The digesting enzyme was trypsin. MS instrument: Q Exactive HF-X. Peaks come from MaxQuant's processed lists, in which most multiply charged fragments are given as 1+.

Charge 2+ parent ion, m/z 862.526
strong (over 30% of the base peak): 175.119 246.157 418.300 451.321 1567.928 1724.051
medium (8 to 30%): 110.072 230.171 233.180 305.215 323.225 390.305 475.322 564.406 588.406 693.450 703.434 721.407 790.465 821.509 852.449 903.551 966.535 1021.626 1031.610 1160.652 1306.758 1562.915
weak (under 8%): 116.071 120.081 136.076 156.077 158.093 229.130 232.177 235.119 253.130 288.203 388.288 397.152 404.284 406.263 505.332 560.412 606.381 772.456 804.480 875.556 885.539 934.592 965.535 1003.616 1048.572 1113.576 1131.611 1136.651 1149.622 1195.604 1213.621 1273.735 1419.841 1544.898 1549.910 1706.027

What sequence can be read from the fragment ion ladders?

In neutral form, the 2+ precursor at m/z 862.526 has a mass of 1723.037 Da.

y series | from C-terminus | start H2O + H+ (19.018):
y1 451.321: +432.303 = K(+304.21)
y2 564.406: +113.085 = L/I
y3 693.450: +129.044 = E
y4 821.509: +128.059 = Q
y5 934.592: +113.083 = L/I
y6 1021.626: +87.034 = S
y7 1136.651: +115.025 = possibly D
y9 1306.758: +170.107 = a gap, perhaps A + V, or G + L/I
Delta mass, final y ion to intact peptide (MH+): 417.29 = L/I with the terminal +304.21

In the b series, reading runs from the N-terminus and begins at a proton (1.007):
b1 418.300: +417.293 = L/I with the terminal +304.21
b2 475.322: +57.022 = G
b3 588.406: +113.084 = L/I
b4 703.434: +115.028 = possibly D
b5 790.465: +87.031 = S
b6 903.551: +113.086 = L/I
b7 1031.610: +128.059 = Q
b8 1160.652: +129.042 = E
b9 1273.735: +113.083 = L/I
Last b ion to MH+ minus water: 432.30 = K(+304.21)

The steps fix [TMTpro]-LGL<gap 115.028>SLQELK[TMTpro], where a mass stands for residues that they leave open. Mass does not tell L from I, so L stands for either.

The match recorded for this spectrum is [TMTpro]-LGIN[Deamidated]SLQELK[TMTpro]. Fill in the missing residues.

N[Deamidated] weighs 115.027, for the gap of 115.028.
Total: 1723.038 Da calculated, 1723.037 Da from the precursor.

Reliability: confident
Fragment assignments: 305.22 intact tag; 390.31 a1; 418.30 b1; 451.32 y1; 475.32 b2; 560.41 a3; 564.41 y2; 588.41 b3; 693.45 y3; 703.43 b4; 772.46 b5-18; 790.47 b5; 804.48 y4-17; 821.51 y4; 875.56 a6; 885.54 b6-18; 903.55 b6; 934.59 y5; 1003.62 y6-18; 1021.63 y6; 1031.61 b7; 1136.65 y7; 1160.65 b8; 1273.74 b9; 1306.76 y9; 1724.05 parent